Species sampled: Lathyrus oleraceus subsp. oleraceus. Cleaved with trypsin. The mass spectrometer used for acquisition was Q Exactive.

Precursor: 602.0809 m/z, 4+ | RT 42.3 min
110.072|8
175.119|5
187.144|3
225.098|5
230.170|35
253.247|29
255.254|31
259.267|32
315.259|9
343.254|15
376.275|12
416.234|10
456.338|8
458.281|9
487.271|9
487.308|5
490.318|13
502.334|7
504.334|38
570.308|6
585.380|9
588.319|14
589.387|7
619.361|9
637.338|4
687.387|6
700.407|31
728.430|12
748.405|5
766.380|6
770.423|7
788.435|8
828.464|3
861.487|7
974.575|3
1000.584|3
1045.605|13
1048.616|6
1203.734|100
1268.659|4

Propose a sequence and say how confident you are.
[TMT6plex]-ADATVTIVHSHTSQPETIIR, probability 99%

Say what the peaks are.
175.12 = y(1)+ | 502.33 = y(4)+ | 728.43 = y(6)+ | 1268.66 = y(11)+ | 416.23 = b(2)+ | 487.27 = b(3)+ | 588.32 = b(4)+ | 687.39 = b(5)+ | 788.44 = b(6)+ | 1000.58 = b(8)+ | 570.31 = b(4)-H2O+ | 770.42 = b(6)-H2O+ | 110.07 = immonium H | 230.17 = intact tag

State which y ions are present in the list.
y1, y4, y6 and y11.

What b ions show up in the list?
b2, b3, b4, b5, b6 and b8.

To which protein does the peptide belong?
5,10-methylenetetrahydrofolate dehydrogenase-5,10-methenyltetrahydrofolate cyclohydrolase (Q9ZTV0, Pisum sativum), residues 183 to 202.